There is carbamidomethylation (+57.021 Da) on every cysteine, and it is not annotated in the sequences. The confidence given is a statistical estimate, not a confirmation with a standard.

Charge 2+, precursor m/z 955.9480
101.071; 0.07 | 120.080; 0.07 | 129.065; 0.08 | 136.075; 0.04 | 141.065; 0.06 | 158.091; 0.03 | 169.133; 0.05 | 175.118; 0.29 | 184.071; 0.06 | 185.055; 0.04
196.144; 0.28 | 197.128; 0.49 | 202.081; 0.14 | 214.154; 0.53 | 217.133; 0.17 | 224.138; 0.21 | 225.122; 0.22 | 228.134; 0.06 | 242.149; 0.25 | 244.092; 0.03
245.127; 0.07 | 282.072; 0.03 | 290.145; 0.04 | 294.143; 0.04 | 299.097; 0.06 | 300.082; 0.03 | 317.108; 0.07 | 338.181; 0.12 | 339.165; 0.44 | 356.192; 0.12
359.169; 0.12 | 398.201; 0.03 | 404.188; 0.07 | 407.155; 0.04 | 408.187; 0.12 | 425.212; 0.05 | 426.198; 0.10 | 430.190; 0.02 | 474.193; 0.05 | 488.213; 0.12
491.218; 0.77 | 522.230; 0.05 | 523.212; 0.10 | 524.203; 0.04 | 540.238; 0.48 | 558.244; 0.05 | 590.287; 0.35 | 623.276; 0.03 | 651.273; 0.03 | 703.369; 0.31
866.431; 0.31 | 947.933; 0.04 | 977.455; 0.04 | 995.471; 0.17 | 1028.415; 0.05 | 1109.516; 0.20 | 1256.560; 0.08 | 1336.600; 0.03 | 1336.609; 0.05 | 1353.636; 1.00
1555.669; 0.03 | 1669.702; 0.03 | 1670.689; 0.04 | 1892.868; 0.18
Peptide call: QLNSDPFNEYLVSNDR - 99%
Formula: C82H123N23O30; Monoisotopic mass: 1909.8806 Da; Mass error: +0.4 ppm; Share of listed intensity explained: 79%; Cleavages seen: 12 of 15; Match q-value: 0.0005; Residues whose order the peaks leave open: Q1-L2, S4-D5, P6-F7
Annotation: a1 = 101.07 | Imm-F = 120.08 | Imm-Y = 136.08 | y1-17 = 158.09 | y1 = 175.12 | int. NS-18 = 184.07 | int. NS = 202.08 | a2 = 214.15 | int. PF-28 = 217.13 | b2-18 = 224.14 | b2-17 = 225.12 | int. LN = 228.13 | b2 = 242.15 | int. NE = 244.09 | int. PF = 245.13 | y2 = 290.15 | int. NSD-18 = 299.10 | int. NSD = 317.11 | b3-18 = 338.18 | b3-17 = 339.17 | b3 = 356.19 | int. PFN = 359.17 | y3 = 404.19 | int. NEY = 407.16 | b4-18 = 425.21 | b4-17 = 426.20 | int. LNSD = 430.19 | y4-17 = 474.19 | int. PFNE = 488.21 | y4 = 491.22 | b5-18 = 540.24 | b5 = 558.24 | y5 = 590.29 | int. PFNEY = 651.27 | y6 = 703.37 | y7 = 866.43 | y8 = 995.47 | y9 = 1109.52 | y11-17 = 1336.61 | y11 = 1353.64

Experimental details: The proteins underwent trypsin digestion. The mass spectrometer used for acquisition was Q Exactive. Processing: isotope clusters collapsed and converted to charge 1; other peaks left as measured.